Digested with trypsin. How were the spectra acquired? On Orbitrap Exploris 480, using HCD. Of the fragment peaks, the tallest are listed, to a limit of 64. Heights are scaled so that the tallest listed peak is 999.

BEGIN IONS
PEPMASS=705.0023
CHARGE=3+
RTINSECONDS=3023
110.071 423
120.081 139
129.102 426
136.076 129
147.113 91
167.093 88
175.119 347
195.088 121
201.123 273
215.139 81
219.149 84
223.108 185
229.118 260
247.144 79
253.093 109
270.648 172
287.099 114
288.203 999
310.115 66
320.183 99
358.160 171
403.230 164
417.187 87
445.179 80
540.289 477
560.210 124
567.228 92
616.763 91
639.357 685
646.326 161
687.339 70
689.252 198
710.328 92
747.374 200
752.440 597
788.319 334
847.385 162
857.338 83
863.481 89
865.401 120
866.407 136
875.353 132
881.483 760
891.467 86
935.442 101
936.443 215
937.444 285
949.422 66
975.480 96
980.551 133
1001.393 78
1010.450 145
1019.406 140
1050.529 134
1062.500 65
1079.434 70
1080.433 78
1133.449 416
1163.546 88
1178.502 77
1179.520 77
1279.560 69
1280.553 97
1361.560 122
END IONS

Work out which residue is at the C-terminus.
Residue: arginine (R).

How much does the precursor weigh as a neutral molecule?
Taking the proton mass 1.00728 off the m/z and then multiplying by 3 gives 2111.985 Da.

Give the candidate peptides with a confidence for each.
SYGHDEVSSGNVEIVHDIR
Assignment confidence: secure, 99%

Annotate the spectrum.
288.203 (y2) | 881.483 (y7) | 639.357 (y5) | 752.440 (y6) | 540.289 (y4) | 110.071 (H immonium) | 1133.449 (b11) | 175.119 (y1) | 788.319 (b7) | 201.123 (int EV-CO) | 229.118 (int EV) | 689.252 (b6) | 223.108 (a2) | 270.648 (y4²⁺) | 403.230 (y3) | 1019.406 (b10) | 980.551 (y8) | 875.353 (b8) | 136.076 (Y immonium) | 560.210 (b5) | 1361.560 (b13) | 195.088 (int GH) | 253.093 (int HD) | 320.183 (y5²⁺) | 567.228 (b11²⁺) | 616.763 (b12²⁺) | 863.481 (y7-H2O) | 167.093 (int GH-CO) | 417.187 (a4) | 857.338 (b8-H2O) | 445.179 (b4) | 1001.393 (b10-H2O) | 310.115 (int GHD)

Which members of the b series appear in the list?
b4, b5, b6, b7, b8, b10, b11, b12 and b13.

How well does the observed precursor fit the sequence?
Theory gives m/z 705.0030; the error is then -1.0 ppm.